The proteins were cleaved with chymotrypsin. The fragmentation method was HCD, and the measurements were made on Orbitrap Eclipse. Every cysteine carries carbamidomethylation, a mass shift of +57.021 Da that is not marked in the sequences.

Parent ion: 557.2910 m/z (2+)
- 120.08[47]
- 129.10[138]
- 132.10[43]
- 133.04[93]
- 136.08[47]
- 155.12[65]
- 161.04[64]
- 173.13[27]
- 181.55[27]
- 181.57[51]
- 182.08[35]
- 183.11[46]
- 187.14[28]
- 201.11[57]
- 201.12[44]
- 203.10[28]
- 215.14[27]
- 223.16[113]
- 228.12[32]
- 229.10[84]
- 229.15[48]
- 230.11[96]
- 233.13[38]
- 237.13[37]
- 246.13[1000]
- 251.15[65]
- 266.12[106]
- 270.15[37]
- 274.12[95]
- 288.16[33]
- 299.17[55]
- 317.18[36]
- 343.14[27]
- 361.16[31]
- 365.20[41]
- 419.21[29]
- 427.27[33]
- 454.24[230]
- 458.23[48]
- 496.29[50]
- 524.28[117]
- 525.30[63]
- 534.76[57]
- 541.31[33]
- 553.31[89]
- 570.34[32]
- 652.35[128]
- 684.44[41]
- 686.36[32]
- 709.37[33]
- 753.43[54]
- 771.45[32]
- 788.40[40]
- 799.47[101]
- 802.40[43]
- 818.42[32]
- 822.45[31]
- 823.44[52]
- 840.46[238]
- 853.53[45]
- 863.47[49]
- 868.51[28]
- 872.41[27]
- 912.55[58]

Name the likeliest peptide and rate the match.
CISTVVHQGL - 99%

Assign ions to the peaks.
246.13	a2
840.46	y8
454.24	y4
266.12	internal HQ
274.12	b2
133.04	a1
553.31	y5
299.17	y3-18
753.43	y7
823.44	y8-17
183.11	internal IS-18
201.12	internal IS
132.10	y1
365.20	internal VHQ
270.15	internal STV-18
237.13	internal VH
317.18	y3
288.16	internal STV
822.45	y8-18
361.16	b3
173.13	internal IS-28
343.14	b3-18

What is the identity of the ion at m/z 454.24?
The signal at m/z 454.24 is annotated y4: the last 4 residues (HQGL), charge 1+.